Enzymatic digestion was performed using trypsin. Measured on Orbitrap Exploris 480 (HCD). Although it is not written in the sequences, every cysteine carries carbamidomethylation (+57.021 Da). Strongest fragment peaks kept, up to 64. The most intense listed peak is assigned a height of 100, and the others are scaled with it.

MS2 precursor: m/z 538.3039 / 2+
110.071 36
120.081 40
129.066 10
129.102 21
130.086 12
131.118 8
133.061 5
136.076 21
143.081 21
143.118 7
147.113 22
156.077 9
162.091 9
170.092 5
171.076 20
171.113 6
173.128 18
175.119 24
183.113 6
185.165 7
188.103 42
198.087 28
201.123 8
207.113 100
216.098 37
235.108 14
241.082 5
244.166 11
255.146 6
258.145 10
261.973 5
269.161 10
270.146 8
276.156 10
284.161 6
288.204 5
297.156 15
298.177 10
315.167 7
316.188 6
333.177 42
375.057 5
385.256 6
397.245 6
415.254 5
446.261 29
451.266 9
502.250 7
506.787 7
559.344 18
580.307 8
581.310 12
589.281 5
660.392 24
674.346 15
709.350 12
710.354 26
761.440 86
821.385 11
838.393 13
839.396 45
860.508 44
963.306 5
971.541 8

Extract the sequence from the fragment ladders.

The precursor sits at m/z 538.3039 with charge 2+, so the neutral mass is 1074.593 Da.

y series, C-terminal end first, starting from the mass of water plus a proton (19.018):
y1 147.113: +128.095 = K
y2 276.156: +129.043 = E
y3 333.177: +57.021 = G
y4 446.261: +113.084 = L/I
y5 559.344: +113.083 = L/I
y6 660.392: +101.048 = T
y7 761.440: +101.048 = T
y8 860.508: +99.068 = V
Remaining mass between the last y ion and MH+: 215.09 = tentatively N + T, or Q + S, order unknown

Reading from the N-terminal end, the b series starts at a proton (1.007):
b2 216.098: +215.091 = tentatively N + T, or Q + S, order unknown
b3 315.167: +99.069 = V

So far the sequence reads [gap 215.091]VTTLLGEK, with masses in place of the unread parts. L = Leu or Ile.

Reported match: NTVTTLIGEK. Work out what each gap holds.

- NT: calculated 215.091, observed 215.091
The peptide's calculated mass is 1074.592 Da.

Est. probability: 99%
Fragment ions: 129.102 = y1-H2O, 130.086 = y1-NH3, 147.113 = y1, 188.103 = a2, 198.087 = b2-H2O, 216.098 = b2, 258.145 = y2-H2O, 276.156 = y2, 297.156 = b3-H2O, 298.177 = internal TTL-H2O, 315.167 = b3, 316.188 = internal TTL, 333.177 = y3, 415.254 = internal VTTL, 446.261 = y4, 559.344 = y5, 660.392 = y6, 761.440 = y7, 860.508 = y8
Probably mixed in: SFEEEYLR (2+, m/z 536.75): 175.119 = y1, 235.108 = b2, 288.204 = y2, 451.266 = y3, 580.307 = y4, 709.350 = y5, 838.393 = y6